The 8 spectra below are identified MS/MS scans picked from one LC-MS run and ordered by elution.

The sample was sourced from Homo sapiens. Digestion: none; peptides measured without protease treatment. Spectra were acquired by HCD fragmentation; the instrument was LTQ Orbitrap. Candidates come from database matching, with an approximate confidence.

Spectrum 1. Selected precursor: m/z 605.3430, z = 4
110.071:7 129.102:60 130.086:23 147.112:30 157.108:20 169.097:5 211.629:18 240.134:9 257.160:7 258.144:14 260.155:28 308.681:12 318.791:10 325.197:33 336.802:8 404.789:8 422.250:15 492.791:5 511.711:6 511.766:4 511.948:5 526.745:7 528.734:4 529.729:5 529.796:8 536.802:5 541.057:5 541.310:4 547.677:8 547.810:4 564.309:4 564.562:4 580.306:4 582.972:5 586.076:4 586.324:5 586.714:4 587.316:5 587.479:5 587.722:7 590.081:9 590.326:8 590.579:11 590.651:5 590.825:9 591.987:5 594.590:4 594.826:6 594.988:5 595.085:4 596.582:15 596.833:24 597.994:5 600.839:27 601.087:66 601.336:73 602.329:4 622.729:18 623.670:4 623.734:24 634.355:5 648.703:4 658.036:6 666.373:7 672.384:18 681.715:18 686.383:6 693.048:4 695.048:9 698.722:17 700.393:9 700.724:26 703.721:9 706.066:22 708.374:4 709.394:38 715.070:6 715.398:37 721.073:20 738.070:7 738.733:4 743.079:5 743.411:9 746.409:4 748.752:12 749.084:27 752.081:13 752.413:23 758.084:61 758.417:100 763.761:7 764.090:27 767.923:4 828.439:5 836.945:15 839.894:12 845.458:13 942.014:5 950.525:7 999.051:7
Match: RPAPPPISGGGYRARPAKAAATQK
Confidence: 90%
Also possible: -
Modifications: none | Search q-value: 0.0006 | Protein: Fibrinogen beta chain (FGB, P02675) | Taxon: Homo sapiens | Order taken from the database: R1-A3, S8-R15, P16-A19
Ions assigned:
  129.102 y1-H2O
  130.086 y1-NH3
  147.112 y1
  169.097 int PA
  211.629 b4(2+)
  257.160 y2-H2O
  258.144 y2-NH3
  260.155 b5(2+)
  308.681 b6(2+)
  325.197 b3
  422.250 b4
  511.948 b15(3+)
  600.839 parent-H2O(4+)
  601.087 parent-NH3(4+)
  601.336 parent-NH3(4+) isotope
  634.355 b19(3+)
  658.036 b20(3+)
  666.373 y20(3+)
  681.715 b21(3+)
  698.722 y21(3+)
  700.393 y7-NH3
  715.398 b22(3+)
  758.084 b23(3+)
  758.417 b15-H2O(2+)
  836.945 y17-NH3(2+)
  845.458 y17(2+)
  950.525 y19(2+)
  999.051 y20(2+)

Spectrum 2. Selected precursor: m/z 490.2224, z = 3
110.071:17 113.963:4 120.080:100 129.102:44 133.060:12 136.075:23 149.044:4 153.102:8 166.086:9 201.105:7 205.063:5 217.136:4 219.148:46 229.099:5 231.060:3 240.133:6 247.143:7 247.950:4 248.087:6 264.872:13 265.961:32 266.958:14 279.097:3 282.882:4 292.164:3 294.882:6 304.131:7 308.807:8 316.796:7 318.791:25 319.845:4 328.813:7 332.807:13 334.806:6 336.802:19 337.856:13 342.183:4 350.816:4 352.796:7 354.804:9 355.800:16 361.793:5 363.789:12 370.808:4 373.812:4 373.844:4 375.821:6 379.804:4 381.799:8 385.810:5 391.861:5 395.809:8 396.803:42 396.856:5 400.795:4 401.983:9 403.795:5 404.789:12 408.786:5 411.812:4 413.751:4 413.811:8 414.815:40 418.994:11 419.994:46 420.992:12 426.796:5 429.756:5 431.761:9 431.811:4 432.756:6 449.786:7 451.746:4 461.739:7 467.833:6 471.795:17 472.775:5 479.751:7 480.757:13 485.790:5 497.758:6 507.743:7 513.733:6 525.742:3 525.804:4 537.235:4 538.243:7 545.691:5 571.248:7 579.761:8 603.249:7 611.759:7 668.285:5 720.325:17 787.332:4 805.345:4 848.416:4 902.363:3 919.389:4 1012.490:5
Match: FVM[Oxidation]GVNHEKYDN
Confidence: 99%
Also possible: -
Modifications: oxidation on M3 | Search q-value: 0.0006 | Protein: Glyceraldehyde-3-phosphate dehydrogenase (GAPDH, P04406) | Taxon: Homo sapiens | Order taken from the database: F1-V2, G4-V5, E8-Y10
Ions assigned:
  110.071 H immonium
  120.080 F immonium
  133.060 y1
  136.075 Y immonium
  219.148 a2
  231.060 y2-NH3
  247.143 b2
  248.087 y2
  304.131 int VM[Oxidation]G
  538.243 y9(2+)
  579.761 y10-CH4SO(2+)
  603.249 y10-NH3(2+)
  611.759 y10(2+)
  668.285 y5
  787.332 y6-H2O
  805.345 y6
  902.363 y7-NH3
  919.389 y7

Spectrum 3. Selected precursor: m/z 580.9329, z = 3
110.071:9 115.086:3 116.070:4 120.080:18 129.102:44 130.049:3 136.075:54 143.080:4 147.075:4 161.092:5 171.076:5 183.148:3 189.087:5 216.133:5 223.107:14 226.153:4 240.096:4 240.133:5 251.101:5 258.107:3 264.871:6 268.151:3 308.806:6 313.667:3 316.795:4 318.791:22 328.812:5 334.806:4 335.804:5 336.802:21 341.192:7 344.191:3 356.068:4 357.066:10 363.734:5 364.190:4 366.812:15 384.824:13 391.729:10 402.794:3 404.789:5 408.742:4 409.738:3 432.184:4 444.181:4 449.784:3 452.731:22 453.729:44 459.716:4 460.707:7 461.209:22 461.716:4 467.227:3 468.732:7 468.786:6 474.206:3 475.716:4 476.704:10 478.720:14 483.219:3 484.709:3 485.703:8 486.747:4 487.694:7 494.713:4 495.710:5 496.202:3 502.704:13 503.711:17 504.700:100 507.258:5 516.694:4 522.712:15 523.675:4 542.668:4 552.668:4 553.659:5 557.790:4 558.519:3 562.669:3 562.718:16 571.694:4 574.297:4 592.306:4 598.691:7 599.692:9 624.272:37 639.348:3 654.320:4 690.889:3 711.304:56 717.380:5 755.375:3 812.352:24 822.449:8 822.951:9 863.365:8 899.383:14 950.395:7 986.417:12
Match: YSKQFTSSTSYNRGD
Confidence: 99%
Also possible: -
Modifications: none | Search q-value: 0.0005 | Protein: Fibrinogen alpha chain (FGA, P02671) | Taxon: Homo sapiens | Order taken from the database: Y1-S2, K3-Q4, N12-D15
Ions assigned:
  120.080 F immonium
  136.075 Y immonium
  223.107 a2
  251.101 b2
  344.191 int SKQ
  444.181 y4-NH3
  461.209 y4
  484.709 y9-H2O(2+)
  507.258 b4
  624.272 y5
  654.320 b5
  711.304 y6
  755.375 b6
  812.352 y7
  899.383 y8
  986.417 y9

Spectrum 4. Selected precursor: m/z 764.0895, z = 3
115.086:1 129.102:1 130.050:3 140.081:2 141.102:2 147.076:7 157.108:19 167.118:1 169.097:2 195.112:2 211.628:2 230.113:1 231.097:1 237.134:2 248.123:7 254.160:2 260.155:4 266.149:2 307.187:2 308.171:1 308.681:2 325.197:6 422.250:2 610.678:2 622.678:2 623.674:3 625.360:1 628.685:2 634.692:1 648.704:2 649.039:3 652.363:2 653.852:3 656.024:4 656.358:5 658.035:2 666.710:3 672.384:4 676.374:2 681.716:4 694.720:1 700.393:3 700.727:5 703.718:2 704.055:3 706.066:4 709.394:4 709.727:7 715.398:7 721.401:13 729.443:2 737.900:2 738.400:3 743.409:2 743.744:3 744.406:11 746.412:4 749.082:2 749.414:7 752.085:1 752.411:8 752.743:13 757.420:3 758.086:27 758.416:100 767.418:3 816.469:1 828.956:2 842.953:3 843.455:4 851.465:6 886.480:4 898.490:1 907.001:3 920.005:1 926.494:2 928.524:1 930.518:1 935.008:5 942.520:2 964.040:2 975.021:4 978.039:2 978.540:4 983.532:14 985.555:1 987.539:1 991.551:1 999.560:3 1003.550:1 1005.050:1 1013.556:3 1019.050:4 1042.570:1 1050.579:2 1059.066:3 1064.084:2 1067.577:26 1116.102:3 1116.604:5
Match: RPAPPPISGGGYRARPAKAAATQ
Confidence: 99%
Also possible: -
Modifications: none | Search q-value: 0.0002 | Protein: Fibrinogen beta chain (FGB, P02675) | Taxon: Homo sapiens | Order taken from the database: Y12-R13, A14-R15, P16-A17, K18-A21
Ions assigned:
  130.050 y1-NH3
  141.102 int PA-CO
  147.076 y1
  167.118 int PP-CO
  169.097 int PA
  195.112 int PP
  211.628 b4(2+)
  230.113 y2-H2O
  231.097 y2-NH3
  237.134 b2-NH3
  248.123 y2
  254.160 b2
  260.155 b5(2+)
  266.149 int PAP
  307.187 b3-H2O
  308.171 b3-NH3
  308.681 b6(2+)
  325.197 b3
  422.250 b4
  652.363 y12(2+)
  653.852 b13(2+)
  656.024 y20(3+)
  656.358 y20(3+) isotope
  729.443 b7
  737.900 y15(2+)
  738.400 y15(2+) isotope
  757.420 y8
  758.086 parent-H2O(3+)
  758.416 parent-NH3(3+)
  767.418 b15(2+)
  816.469 b8
  842.953 b17-NH3(2+)
  843.455 b17-NH3(2+) isotope
  851.465 b17(2+)
  886.480 y18(2+)
  907.001 b18-NH3(2+)
  926.494 y19-NH3(2+)
  930.518 b10
  935.008 y19(2+)
  942.520 b19-NH3(2+)
  975.021 y20-NH3(2+)
  978.039 b20-NH3(2+)
  978.540 b20-NH3(2+) isotope
  983.532 y20(2+)
  987.539 b11
  1013.556 b21-NH3(2+)
  1019.050 y21(2+)
  1059.066 y22-NH3(2+)
  1064.084 b22-NH3(2+)
  1067.577 y22(2+)

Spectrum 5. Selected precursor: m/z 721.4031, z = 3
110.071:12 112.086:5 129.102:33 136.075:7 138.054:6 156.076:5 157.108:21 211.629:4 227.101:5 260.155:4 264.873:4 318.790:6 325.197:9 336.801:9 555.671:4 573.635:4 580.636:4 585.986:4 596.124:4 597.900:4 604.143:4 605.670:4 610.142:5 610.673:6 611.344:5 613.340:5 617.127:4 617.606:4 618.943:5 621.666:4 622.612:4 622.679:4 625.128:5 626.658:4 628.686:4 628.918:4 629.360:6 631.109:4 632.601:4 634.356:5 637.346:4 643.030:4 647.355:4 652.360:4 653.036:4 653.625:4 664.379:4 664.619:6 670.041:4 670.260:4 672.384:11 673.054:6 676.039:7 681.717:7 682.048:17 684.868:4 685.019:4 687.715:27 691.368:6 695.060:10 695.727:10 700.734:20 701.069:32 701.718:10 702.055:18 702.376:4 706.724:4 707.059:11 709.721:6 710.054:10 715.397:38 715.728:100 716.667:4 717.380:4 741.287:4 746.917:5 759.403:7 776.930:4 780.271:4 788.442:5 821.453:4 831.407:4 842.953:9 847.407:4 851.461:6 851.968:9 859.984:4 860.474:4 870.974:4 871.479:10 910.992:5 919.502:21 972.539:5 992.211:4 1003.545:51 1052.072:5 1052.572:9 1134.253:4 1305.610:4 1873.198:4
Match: RPAPPPISGGGYRARPAKAAAT
Confidence: 90%
Also possible: -
Modifications: none | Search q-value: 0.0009 | Protein: Fibrinogen beta chain (FGB, P02675) | Taxon: Homo sapiens | Order taken from the database: P2-A3, P6-I7, S8-R15, P16-A17, K18-T22
Ions assigned:
  112.086 R-NH3 immonium
  136.075 Y immonium
  211.629 b4(2+)
  260.155 b5(2+)
  325.197 b3
  611.344 y7-H2O
  613.340 y19(3+)
  629.360 y7
  715.397 parent-H2O(3+)
  715.728 parent-NH3(3+)
  717.380 y15(2+)
  842.953 b17-NH3(2+)
  851.461 b17(2+)
  851.968 b17(2+) isotope
  870.974 y18(2+)
  910.992 y19-NH3(2+)
  919.502 y19(2+)
  1003.545 y21(2+)

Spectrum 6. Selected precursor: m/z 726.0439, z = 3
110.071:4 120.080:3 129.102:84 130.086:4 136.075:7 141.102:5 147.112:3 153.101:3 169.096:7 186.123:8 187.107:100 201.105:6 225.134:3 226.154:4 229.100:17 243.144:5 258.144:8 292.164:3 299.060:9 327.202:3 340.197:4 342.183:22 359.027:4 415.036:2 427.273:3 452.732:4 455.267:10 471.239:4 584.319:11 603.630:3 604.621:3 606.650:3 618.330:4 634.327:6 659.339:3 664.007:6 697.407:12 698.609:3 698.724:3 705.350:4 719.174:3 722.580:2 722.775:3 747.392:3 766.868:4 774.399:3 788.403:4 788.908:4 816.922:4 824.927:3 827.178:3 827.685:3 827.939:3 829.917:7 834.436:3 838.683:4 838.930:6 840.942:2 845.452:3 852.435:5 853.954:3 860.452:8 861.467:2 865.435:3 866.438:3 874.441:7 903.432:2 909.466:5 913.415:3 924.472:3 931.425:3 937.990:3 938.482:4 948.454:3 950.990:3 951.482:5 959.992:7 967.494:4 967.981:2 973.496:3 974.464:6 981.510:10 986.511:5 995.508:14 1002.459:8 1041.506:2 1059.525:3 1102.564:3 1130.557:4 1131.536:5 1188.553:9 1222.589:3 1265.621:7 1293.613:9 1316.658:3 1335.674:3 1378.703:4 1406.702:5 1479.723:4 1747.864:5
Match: GGKPMIIYKGGTSREGGQTAPA
Confidence: 99%
Also possible: -
Modifications: none | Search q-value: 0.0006 | Protein: Gelsolin (GSN, P06396) | Taxon: Homo sapiens | Order taken from the database: G1-K3, G11-G16, P21-A22
Ions assigned:
  136.075 Y immonium
  169.096 y2-H2O
  187.107 y2
  225.134 b3-H2O
  243.144 b3
  258.144 y3
  340.197 b4
  342.183 int PMI
  455.267 int PMII
  471.239 b5
  584.319 b6
  618.330 int PMIIY
  697.407 b7
  788.403 y16-NH3(2+)
  788.908 y16-NH3(2+) isotope
  816.922 b16(2+)
  845.452 b17(2+)
  909.466 b18(2+)
  950.990 b19-H2O(2+)
  951.482 b19-NH3(2+)
  959.992 b19(2+)
  967.494 y19(2+)
  986.511 b20-H2O(2+)
  995.508 b20(2+)
  1131.536 y12
  1188.553 y13
  1316.658 y14
  1479.723 y15

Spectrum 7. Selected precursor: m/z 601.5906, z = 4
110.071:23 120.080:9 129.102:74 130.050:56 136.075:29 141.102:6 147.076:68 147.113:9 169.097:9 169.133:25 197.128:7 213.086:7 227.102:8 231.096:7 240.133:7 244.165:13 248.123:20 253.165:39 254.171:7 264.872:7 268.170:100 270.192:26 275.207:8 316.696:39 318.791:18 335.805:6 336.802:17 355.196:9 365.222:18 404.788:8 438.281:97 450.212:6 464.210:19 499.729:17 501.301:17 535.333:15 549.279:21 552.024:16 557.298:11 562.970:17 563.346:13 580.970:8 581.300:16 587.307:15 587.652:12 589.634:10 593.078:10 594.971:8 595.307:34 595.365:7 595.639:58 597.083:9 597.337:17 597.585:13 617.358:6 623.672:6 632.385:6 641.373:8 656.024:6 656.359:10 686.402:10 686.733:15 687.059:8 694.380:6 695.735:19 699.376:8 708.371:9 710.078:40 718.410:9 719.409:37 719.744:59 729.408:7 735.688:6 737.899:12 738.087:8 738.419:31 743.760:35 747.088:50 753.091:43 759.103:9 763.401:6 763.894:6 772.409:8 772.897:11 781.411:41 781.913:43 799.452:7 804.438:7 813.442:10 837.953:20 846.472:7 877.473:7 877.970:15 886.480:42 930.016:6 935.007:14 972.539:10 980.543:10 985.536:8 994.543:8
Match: LRPAPPPISGGGYRARPAKAAATQ
Confidence: 90%
Also possible: -
Modifications: none | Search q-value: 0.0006 | Protein: Fibrinogen beta chain (FGB, P02675) | Taxon: Homo sapiens | Order taken from the database: L1-R2, P3-A4, G10-A21
Ions assigned:
  130.050 y1-NH3
  136.075 Y immonium
  141.102 int PA-CO
  147.076 y1
  169.097 int PA
  231.096 y2-NH3
  248.123 y2
  253.165 b2-NH3
  268.170 b5(2+)
  270.192 b2
  316.696 b6(2+)
  355.196 int PISG
  365.222 b7(2+)
  438.281 b4
  535.333 b5
  597.083 parent-H2O(4+)
  597.337 parent-NH3(4+)
  597.585 parent-NH3(4+) isotope
  623.672 y19(3+)
  632.385 b6
  656.024 y20(3+)
  656.359 y20(3+) isotope
  695.735 b21(3+)
  719.409 b22(3+)
  719.744 b22(3+) isotope
  737.899 y15(2+)
  753.091 b23(3+)
  772.409 y16-H2O(2+)
  772.897 y16-NH3(2+)
  781.411 y16(2+)
  781.913 y16(2+) isotope
  837.953 y17(2+)
  877.473 y18-H2O(2+)
  877.970 y18-NH3(2+)
  886.480 y18(2+)
  935.007 y19(2+)

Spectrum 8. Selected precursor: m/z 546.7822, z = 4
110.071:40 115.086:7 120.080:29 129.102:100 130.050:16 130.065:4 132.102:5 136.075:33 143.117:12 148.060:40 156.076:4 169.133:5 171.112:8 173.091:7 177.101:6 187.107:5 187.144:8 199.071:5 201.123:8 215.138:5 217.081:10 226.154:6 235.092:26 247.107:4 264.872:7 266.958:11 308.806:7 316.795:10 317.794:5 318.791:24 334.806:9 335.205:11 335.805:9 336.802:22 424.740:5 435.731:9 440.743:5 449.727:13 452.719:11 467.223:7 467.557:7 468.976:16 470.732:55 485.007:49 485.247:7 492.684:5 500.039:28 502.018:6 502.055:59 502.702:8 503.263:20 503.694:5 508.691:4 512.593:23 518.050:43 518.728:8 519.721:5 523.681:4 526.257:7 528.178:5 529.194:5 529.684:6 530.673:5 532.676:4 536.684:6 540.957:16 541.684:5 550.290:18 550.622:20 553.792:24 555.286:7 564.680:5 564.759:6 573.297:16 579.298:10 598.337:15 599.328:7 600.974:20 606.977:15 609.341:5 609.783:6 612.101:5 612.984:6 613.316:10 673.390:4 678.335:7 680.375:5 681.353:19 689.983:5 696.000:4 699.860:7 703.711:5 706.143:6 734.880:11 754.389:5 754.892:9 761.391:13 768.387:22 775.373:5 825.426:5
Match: GARLAEYHAKATEHLSTLSE
Confidence: 99%
Also possible: -
Modifications: none | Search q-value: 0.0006 | Protein: Apolipoprotein A-I (APOA1, P02647) | Taxon: Homo sapiens | Order taken from the database: G1-Y7, K10-E13
Ions assigned:
  110.071 H immonium
  130.050 y1-H2O
  136.075 Y immonium
  148.060 y1
  217.081 y2-H2O
  235.092 y2
  449.727 b8(2+)
  467.223 int EHLS
  485.247 b9(2+)
  512.593 b14(3+)
  550.290 b15(3+)
  550.622 b15(3+) isotope
  579.298 b16(3+)
  612.984 b17(3+)
  613.316 b17(3+) isotope
  699.860 b13(2+)
  761.391 b7
  768.387 b14(2+)